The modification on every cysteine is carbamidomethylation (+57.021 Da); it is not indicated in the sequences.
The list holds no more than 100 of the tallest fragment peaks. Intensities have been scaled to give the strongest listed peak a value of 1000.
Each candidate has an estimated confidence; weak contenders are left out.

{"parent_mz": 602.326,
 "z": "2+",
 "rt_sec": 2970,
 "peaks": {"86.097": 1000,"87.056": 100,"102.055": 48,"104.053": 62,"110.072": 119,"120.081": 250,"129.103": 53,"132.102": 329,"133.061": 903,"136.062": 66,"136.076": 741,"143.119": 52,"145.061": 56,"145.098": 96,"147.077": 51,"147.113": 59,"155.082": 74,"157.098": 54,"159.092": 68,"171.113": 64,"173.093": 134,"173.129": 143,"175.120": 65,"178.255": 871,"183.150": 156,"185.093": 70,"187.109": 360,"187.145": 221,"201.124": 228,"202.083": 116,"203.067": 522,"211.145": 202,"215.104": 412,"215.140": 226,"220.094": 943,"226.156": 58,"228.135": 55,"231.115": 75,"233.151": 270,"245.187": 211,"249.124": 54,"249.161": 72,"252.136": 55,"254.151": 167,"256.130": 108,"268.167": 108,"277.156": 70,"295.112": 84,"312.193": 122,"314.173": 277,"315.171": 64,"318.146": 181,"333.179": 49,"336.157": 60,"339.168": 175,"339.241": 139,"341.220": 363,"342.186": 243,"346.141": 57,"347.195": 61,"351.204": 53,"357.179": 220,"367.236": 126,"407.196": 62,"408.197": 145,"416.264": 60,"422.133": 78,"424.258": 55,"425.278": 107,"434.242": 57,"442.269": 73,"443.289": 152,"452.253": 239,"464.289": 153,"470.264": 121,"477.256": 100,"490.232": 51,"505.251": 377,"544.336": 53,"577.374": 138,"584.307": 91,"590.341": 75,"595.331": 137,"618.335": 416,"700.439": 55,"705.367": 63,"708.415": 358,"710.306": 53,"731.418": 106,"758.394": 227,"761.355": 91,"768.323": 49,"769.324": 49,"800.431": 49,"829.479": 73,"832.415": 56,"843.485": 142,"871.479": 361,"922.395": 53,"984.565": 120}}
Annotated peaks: 133.061 [y1 +N] | 220.094 [y2 +S] | 333.179 [y3 +I] | 211.145 [b2 +IP] | 268.167 [b3 +G] | 367.236 [b4 +V] | 464.289 [b5 +P] | 577.374 [b6 +I] | 708.415 [b7 +M] | 871.479 [b8 +Y] | 984.565 [b9 +I] | 202.083 [y2-H2O] | 203.067 [y2-NH3] | 315.171 [y3-H2O] | 183.150 [a2] | 339.241 [a4] | 843.485 [a8] | 254.151 [int(PGV)] | 342.186 [int(PIM)] | 351.204 [int(PGVP)] | 408.197 [int(IMY)] | 505.251 [int(PIMY)] | 595.331 [int(PGVPIM)] | 618.335 [int(PIMYI)] | 705.367 [int(PIMYIS)] | 86.097 [imm(L/I)] | 87.056 [imm(N)] | 104.053 [imm(M)] | 136.076 [imm(Y)]
Suggested sequence: IPGVPIMYISN (99%)
Modifications: none | Chemical formula: C56H90N12O15S | Intensity explained: 47% | Bond coverage: 9 of 10 | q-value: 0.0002 | From protein: rRNA-processing protein FCF1 homolog (FCF1, Q9Y324) | Position in protein: 171-181 | Precursor neutral mass: 1202.637 Da | Peptide ends: one end was not made by the enzyme

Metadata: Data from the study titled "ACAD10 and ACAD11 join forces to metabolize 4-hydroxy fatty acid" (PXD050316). In terms of species, the sample is from Homo sapiens. The sample: material: cell lysate affinity pull-down; extract: anti-HA pull-down. Proteolysis was carried out with trypsin. Measured on Orbitrap Fusion Lumos (HCD).